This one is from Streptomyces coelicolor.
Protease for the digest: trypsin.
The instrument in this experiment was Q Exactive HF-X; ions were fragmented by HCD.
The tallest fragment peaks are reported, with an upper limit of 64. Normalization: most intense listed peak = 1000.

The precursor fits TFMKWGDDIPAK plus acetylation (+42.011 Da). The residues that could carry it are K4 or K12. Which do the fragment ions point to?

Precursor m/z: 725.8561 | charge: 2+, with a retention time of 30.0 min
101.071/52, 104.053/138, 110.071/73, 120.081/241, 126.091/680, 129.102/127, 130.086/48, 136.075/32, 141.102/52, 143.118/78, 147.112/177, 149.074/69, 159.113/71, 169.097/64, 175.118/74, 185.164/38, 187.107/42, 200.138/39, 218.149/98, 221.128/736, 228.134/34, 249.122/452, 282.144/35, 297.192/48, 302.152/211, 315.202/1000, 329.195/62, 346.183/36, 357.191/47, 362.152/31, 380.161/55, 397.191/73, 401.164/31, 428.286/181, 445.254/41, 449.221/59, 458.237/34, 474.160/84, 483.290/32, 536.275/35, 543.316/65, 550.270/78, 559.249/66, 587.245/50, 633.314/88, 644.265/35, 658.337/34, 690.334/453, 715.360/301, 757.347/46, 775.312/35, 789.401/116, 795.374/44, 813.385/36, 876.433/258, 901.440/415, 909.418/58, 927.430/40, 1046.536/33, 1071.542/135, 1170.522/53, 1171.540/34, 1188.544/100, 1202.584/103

The residue carrying it is K4: TFMK[+42.0106]WGDDIPAK. When tested against y3+ at 315.202, y7+ at 715.360 and y8+ at 901.440, the placement at K4 holds and the placement at K12 does not.

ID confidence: 99%
Fragment matches:
315.202	y3+
221.128	a2+
126.091	K(ac)-NH3 immonium
249.122	b2+
901.440	y8+
715.360	y7+
120.081	F immonium
302.152	int(MK[+42.0106])
428.286	y4+
147.112	y1+
104.053	M immonium
1071.542	y9+
129.102	y1-H2O+
1202.584	y10+
218.149	y2+
474.160	int(WGDD)
143.118	K(ac) immonium
550.270	b4+
397.191	b6++
543.316	y5+
169.097	int(PA)
329.195	int(K[+42.0106]W-CO)
449.221	int(FMK[+42.0106])
380.161	b3+
141.102	int(PA-CO)
130.086	y1-NH3+
297.192	y3-H2O+
357.191	int(K[+42.0106]W)
200.138	y2-H2O+
536.275	y9++
658.337	y6+
401.164	int(GDDI)
362.152	b3-H2O+